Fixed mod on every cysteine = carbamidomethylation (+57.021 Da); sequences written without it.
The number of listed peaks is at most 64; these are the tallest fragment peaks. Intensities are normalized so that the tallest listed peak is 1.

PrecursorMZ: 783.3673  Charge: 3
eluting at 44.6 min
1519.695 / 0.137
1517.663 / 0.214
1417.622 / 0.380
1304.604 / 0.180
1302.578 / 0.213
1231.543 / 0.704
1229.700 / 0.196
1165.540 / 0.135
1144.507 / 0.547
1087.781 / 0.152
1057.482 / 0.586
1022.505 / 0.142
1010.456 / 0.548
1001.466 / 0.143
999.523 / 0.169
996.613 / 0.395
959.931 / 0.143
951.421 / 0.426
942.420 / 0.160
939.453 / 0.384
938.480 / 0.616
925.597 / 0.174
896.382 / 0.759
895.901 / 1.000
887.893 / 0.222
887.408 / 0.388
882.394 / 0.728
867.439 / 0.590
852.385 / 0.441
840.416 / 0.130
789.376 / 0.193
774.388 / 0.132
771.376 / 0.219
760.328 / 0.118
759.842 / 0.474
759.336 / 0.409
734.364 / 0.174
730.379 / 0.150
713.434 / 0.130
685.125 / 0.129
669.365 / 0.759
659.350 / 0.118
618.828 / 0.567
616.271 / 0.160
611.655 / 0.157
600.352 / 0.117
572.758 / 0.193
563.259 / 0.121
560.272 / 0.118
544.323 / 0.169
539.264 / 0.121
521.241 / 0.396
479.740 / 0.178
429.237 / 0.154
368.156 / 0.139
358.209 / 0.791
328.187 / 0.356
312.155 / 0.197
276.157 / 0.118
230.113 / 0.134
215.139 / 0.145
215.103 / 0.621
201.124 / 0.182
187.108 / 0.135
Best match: VDLTQSSVTNASSGNDHLNMEK as its M+1 isotope - highly likely
Molecular formula: C94H155N29O39S
Calculated mass: 2346.0758 Da
Matched intensity: 45%
Bonds covered: 13 of 21
Protein: Probable JmjC domain-containing histone demethylation protein 2C (JMJD1C, Q15652)
Protein positions: 572-593
Protein's organism: Homo sapiens
Residues whose order the peaks leave open: V1-D2, S7-V8, T9-N10, G14-D16, H17-L18, N19-M20, E21-K22
Marked peaks: 276.157: y2, 521.241: y4, 771.376: y6, 1057.482: y9, 1144.507: y10, 572.758: y10 2+, 1231.543: y11, 616.271: y11 2+, 1302.578: y12, 1517.663: y14, 759.336: y14 2+, 852.385: y16 2+, 895.901: y17 2+, 959.931: y18 2+, 1010.456: y19 2+, 215.103: b2, 328.187: b3, 429.237: b4, 951.421: y18-NH3 2+, 1001.466: y19-H2O 2+, 187.108: a2, 201.124: int(VT), 215.139: int(LT), 230.113: int(TQ), 759.842: y14 2+ 13C

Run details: The biological source of the sample is Homo sapiens. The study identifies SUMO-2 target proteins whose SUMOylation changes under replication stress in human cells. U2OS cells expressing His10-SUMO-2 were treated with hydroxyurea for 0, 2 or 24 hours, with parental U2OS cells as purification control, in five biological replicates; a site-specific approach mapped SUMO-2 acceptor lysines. Recorded for this sample: strain: U2OS; treatment: untreated; time: 0 h; extract: His10-SUMO-2 conjugate purification (denaturing). For digestion, trypsin was used. Fragmented using HCD.